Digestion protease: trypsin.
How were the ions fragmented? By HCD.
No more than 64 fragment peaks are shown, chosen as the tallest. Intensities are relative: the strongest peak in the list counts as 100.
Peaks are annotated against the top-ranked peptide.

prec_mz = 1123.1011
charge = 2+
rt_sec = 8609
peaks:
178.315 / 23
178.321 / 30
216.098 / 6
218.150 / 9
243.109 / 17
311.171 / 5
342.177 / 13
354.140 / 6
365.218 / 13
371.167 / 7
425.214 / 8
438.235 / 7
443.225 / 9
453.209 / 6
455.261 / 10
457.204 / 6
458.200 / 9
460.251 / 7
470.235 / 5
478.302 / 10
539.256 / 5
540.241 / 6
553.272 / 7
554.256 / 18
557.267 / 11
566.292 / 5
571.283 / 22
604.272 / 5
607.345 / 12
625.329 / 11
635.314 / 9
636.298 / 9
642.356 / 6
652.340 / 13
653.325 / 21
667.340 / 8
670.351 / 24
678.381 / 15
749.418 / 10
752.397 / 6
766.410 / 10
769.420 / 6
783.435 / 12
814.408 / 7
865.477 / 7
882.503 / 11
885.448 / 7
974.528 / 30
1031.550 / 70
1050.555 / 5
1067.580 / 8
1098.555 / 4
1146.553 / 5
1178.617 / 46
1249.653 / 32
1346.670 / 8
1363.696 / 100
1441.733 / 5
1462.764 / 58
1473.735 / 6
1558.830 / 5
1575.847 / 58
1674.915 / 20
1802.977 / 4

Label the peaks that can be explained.
216.098 -> internal-SQ, 218.150 -> y2, 243.109 -> internal-QN, 311.171 -> b3-H2O, 342.177 -> internal-NQV, 365.218 -> y3, 371.167 -> internal-QNQ, 425.214 -> b4-H2O, 443.225 -> b4, 455.261 -> internal-NQVL, 458.200 -> internal-SQNQ, 470.235 -> internal-QNQV, 478.302 -> y4, 553.272 -> b5-H2O, 554.256 -> b5-NH3, 571.283 -> b5, 607.345 -> y5, 625.329 -> y12²⁺, 642.356 -> a6, 652.340 -> b6-H2O, 653.325 -> b6-NH3, 670.351 -> b6, 678.381 -> y6, 749.418 -> y7, 766.410 -> b7-NH3, 783.435 -> b7, 865.477 -> b8-NH3, 882.503 -> b8, 974.528 -> y9, 1031.550 -> y10, 1050.555 -> b10-NH3, 1067.580 -> b10, 1178.617 -> y11, 1249.653 -> y12, 1346.670 -> y13-NH3, 1363.696 -> y13, 1462.764 -> y14, 1558.830 -> y15-NH3, 1575.847 -> y15, 1674.915 -> y16, 1802.977 -> y17

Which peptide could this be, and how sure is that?
* LSQNQVLVNAFGPQAAELFAK (near certain)

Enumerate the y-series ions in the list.
y2, y3, y4, y5, y6, y7, y9, y10, y11, y12, y13, y14, y15, y16 and y17.

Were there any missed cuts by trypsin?
None were missed.